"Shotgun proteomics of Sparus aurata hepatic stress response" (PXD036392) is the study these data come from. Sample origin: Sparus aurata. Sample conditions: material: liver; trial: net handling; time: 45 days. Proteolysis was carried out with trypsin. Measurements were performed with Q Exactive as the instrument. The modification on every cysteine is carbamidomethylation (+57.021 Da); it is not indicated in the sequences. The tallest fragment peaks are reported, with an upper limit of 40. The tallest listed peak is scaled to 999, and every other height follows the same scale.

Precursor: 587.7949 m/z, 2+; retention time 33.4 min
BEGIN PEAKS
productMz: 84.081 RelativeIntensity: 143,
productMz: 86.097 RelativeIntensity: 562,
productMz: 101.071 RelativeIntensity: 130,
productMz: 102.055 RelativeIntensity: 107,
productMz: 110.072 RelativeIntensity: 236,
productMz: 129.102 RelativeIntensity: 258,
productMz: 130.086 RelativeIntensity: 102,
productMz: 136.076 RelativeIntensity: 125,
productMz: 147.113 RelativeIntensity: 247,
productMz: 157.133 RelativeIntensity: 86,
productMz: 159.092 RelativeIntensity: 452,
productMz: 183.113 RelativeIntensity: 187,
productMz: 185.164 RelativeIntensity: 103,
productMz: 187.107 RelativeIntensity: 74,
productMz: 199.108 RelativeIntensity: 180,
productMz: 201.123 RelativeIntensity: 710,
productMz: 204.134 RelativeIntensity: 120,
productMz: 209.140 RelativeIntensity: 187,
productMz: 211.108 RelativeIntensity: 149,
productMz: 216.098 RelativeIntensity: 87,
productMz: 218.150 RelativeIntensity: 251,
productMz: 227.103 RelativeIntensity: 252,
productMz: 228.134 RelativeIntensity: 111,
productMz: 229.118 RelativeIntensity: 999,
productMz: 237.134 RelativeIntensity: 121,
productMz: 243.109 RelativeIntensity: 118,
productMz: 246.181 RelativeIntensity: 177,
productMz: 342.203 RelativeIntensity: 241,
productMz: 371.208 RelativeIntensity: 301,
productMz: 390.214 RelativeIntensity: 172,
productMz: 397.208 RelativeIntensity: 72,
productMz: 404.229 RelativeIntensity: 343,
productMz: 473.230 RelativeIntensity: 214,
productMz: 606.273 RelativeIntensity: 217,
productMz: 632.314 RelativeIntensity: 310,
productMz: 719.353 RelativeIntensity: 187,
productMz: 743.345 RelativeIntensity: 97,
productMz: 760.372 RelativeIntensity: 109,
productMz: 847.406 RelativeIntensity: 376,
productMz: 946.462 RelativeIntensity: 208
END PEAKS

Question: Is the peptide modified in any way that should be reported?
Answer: Modifications to report: none.

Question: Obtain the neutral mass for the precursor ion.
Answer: 1173.575 Da; that is (m/z − 1.00728) times 2.

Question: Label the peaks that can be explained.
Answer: 147.113 y1 +K, 204.134 y2 +G, 390.214 y3 +W, 632.314 y6 +GGQ, 760.372 y7 +Q, 847.406 y8 +S, 229.118 b2 +VE, 129.102 y1-H2O, 130.086 y1-NH3, 187.107 y2-NH3, 743.345 y7-NH3, 211.108 b2-H2O, 397.208 b4-H2O, 201.123 a2, 216.098 int SQ, 243.109 int QGG, 84.081 Imm-K-NH3, 101.071 Imm-Q, 102.055 Imm-E, 159.092 Imm-W

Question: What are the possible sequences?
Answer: VEVSQGGQWGK - 99%

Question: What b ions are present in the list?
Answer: b2.

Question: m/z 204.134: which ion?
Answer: At m/z 204.134: y2, corresponding to the last 2 residues (GK), charge 1+.